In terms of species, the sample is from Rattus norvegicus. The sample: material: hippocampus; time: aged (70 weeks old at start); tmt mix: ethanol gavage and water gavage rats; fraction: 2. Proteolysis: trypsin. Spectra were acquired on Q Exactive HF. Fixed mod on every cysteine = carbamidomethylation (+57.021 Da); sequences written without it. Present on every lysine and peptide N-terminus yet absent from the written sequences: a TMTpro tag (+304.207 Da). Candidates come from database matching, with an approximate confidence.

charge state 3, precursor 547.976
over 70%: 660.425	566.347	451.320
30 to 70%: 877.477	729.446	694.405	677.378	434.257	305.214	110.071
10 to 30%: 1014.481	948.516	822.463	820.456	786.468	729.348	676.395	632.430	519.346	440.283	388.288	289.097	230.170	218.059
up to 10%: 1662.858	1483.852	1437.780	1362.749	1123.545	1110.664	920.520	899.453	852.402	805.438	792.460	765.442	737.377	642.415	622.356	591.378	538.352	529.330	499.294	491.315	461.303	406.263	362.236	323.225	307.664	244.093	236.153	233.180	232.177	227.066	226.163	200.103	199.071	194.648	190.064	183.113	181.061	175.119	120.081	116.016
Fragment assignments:
451.32: y1 +K
226.16: y1++
566.35: y2 +D
694.41: y3 +Q
765.44: y4 +A
822.46: y5 +G
434.26: b1 +E
660.43: b3 +LL
820.46: b4 +C
877.48: b5 +G
948.52: b6 +A
676.40: y3-H2O
677.38: y3-NH3
805.44: y5-NH3
529.33: b2-H2O
642.42: b3-H2O
406.26: a1
519.35: a2
632.43: a3
792.46: a4
920.52: a6
190.06: internal CG-CO
200.10: internal AQ
218.06: internal CG
244.09: internal QD
289.10: internal CGA
305.21: whole tag
Ranked matches:
- ELLCGAQDK, secure
Mods: only the fixed ones | Molecular formula: C58[13C]14H122N14[15N]4O22S | Calculated mass: 1640.9053 Da | Matched intensity: 66% | Cleavages seen: 7 of 8 | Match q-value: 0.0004